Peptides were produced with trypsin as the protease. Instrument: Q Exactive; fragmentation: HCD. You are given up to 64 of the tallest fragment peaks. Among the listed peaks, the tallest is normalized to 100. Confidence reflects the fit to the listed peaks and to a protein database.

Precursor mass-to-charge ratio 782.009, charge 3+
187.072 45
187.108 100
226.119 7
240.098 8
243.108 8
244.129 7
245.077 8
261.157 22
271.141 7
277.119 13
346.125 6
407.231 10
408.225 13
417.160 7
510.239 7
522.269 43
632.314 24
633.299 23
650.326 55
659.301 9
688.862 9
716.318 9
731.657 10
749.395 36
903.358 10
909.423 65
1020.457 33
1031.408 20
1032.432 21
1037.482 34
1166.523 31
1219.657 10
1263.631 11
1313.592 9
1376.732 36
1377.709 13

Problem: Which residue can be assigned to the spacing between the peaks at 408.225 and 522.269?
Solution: The spacing of 114.044 matches asparagine (N), whose residue mass is 114.043.

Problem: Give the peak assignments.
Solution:
261.157 → y2+ +NK
408.225 → y3+ +F
522.269 → y4+ +N
650.326 → y5+ +Q
749.395 → y6+ +V
909.423 → y7+ +C[Carbamidomethyl]
1037.482 → y8+ +Q
1166.523 → y9+ +E
1313.592 → y10+ +F
187.072 → b2+ +AD
417.160 → b4+ +ET
659.301 → b5+ +K[GG]
903.358 → b7+ +DE
244.129 → y2-NH3+
633.299 → y5-NH3+
1020.457 → y8-NH3+
243.108 → internal-QN
245.077 → internal-DE
277.119 → internal-FE
346.125 → internal-DET

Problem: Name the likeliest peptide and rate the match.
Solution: ADETK[GG]DEQFEQC[Carbamidomethyl]VQNFNK
Est. probability: 0.99

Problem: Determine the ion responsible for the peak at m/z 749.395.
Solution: m/z 749.395 represents y6+, namely the last 6 residues (VQNFNK), charge 1+.

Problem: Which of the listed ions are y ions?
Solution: y2, y3, y4, y5, y6, y7, y8, y9 and y10.

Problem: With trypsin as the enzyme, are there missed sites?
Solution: Count: 0.

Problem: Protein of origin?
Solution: Myc box-dependent-interacting protein 1 (Bin1, O08539), residues 36 to 53.